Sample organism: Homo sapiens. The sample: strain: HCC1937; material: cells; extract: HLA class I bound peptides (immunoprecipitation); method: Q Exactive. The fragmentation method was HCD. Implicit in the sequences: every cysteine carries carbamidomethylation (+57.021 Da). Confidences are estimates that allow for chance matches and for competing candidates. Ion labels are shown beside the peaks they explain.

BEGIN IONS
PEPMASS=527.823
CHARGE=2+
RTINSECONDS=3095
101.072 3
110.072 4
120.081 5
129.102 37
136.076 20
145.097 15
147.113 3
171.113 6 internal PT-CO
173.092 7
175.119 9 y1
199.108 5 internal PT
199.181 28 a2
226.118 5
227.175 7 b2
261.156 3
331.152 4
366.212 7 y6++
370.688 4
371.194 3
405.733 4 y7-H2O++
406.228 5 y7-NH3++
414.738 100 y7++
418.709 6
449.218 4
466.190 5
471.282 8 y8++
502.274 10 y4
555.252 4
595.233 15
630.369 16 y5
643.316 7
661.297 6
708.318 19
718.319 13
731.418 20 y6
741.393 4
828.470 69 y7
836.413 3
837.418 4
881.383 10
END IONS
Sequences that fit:
#1 LLPTKNNVR [99%]
Calculated mass: 1053.6295 Da
Intensity explained: 58%
Bonds covered: 6 of 8
Protein match: Nucleolar protein 6 (NOL6, Q9H6R4)
Protein's organism: Homo sapiens
Neutral mass: 1053.631 Da